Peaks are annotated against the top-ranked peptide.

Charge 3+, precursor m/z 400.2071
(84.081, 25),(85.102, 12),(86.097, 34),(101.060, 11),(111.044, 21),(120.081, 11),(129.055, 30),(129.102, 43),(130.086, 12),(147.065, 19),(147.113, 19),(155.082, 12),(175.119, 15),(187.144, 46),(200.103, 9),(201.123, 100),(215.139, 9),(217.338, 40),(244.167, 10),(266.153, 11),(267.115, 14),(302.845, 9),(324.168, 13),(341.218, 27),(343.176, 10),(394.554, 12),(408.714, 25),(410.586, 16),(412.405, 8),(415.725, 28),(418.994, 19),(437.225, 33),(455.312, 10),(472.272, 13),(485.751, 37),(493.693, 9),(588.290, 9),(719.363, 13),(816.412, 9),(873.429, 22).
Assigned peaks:
Imm-K-NH3 84.081
Imm-L/I 86.097
y1-H2O 129.102
y1-NH3 130.086
y1 147.113
a2 201.123
y9 3+ 324.168
y7 2+ 408.714
y8 2+ 437.225
y9 2+ 485.751
y6 719.363
y7 816.412
Matches:
1. DLPGPTEERGK (firm, 99%)
Modifications: none; Elemental formula: C50H83N15O19; Calculated monoisotopic mass: 1197.5990 Da; Precursor mass error: +0.4 ppm; Share of listed intensity explained: 44%; Cleavages seen: 5 of 10; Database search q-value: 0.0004; Taxon: Mus musculus

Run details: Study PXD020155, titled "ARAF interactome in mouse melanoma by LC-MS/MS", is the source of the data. Species sampled: Mus musculus. Sample details: strain: NRAS-mutated mouse melanoma cells; material: cultured melanoma cells; medium: HAM F-12 with 10% fetal bovine serum; extract: anti-ARAF immunoprecipitation, on-bead tryptic digest. Protease: trypsin. Fragmentation was carried out by HCD, with Q Exactive HF-X as the instrument.